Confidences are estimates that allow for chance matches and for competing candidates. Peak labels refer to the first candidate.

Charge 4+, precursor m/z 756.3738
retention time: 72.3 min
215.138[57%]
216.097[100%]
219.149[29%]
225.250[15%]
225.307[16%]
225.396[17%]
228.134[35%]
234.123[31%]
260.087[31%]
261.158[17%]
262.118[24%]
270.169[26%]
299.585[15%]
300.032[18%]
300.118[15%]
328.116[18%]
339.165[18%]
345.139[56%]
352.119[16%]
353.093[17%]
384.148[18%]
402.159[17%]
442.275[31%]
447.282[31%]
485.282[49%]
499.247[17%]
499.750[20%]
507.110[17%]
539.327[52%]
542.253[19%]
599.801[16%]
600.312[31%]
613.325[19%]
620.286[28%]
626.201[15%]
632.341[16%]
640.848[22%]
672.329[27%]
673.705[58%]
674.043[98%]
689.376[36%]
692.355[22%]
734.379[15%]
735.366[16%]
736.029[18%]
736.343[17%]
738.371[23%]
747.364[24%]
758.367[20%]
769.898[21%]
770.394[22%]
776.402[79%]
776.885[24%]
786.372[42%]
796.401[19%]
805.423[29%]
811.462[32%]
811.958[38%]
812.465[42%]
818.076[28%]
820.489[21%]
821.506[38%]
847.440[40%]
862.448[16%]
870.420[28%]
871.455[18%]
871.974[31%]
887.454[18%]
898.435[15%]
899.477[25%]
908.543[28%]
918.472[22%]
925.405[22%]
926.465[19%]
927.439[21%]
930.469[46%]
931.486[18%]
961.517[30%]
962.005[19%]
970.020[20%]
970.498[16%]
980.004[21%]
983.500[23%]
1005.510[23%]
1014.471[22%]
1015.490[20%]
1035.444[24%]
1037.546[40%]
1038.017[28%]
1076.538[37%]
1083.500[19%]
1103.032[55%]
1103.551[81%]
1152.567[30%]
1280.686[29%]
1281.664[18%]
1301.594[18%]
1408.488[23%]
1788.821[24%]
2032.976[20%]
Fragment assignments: y5 at 620.286, y7 at 870.420, y8 at 983.500, y11 at 1280.686, y11 2+ at 640.848, y16 2+ at 930.469, y17 2+ at 980.004, y18 2+ at 1037.546, y19 2+ at 1103.032, y20 2+ at 1152.567, b2 at 216.097, b3 at 345.139, y11-NH3 2+ at 632.341, b3-NH3 at 328.116
Leading candidate: SQELNFVMDVNSSKYPSLLLHSQEEK
Estimated confidence: probable, 90%
PTMs: none
Elemental formula: C132H208N34O45S
Intensity explained: 18%
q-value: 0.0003
From protein: Ankyrin repeat and KH domain-containing protein 1 (ANKHD1, Q8IWZ3)
Position in protein: 1611-1636

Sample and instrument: The material is from Homo sapiens. Enzyme used for proteolysis: trypsin. Mass spectrometer Q Exactive HF-X, fragmentation HCD.